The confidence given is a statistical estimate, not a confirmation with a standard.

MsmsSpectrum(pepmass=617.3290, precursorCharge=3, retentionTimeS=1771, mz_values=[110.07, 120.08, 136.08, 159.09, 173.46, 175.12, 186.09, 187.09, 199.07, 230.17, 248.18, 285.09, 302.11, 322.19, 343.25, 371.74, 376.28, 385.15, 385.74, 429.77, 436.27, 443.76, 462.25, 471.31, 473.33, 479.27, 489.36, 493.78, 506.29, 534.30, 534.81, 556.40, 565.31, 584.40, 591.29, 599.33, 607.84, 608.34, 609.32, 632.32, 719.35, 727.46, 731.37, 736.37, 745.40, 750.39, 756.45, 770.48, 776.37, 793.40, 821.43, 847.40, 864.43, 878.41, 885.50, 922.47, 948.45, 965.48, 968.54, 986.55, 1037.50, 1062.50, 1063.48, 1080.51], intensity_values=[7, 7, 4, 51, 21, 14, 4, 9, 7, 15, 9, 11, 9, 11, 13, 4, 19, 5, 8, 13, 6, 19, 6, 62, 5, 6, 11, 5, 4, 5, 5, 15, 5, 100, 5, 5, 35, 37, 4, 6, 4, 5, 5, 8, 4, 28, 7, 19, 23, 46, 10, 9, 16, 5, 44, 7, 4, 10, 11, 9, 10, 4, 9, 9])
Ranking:
#1 [+229.1629]-LQLWDTAGQER[+0.9840]FR (prob. 0.80)
Measured neutral mass: 1848.965 Da
Peak labels: 120.08: imm F, 159.09: imm W, 175.12: y1, 186.09: internal GQ, 230.17: intact tag, 302.11: internal WD, 322.19: y2, 343.25: b1, 462.25: y3-NH3, 471.31: b2, 479.27: y3, 556.40: a3, 584.40: b3, 591.29: y4-NH3, 719.35: y5-NH3, 736.37: y5, 770.48: b4, 776.37: y6-NH3, 793.40: y6, 847.40: y7-NH3, 864.43: y7, 885.50: b5, 948.45: y8-NH3, 965.48: y8, 968.54: b6-H2O, 986.55: b6, 1062.50: y9-H2O, 1063.48: y9-NH3, 1080.51: y9

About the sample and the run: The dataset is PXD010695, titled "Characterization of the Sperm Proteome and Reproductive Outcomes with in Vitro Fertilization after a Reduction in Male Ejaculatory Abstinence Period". organism=Homo sapiens. Proteins were digested with trypsin. Note that the data were acquired on Orbitrap Fusion with HCD fragmentation.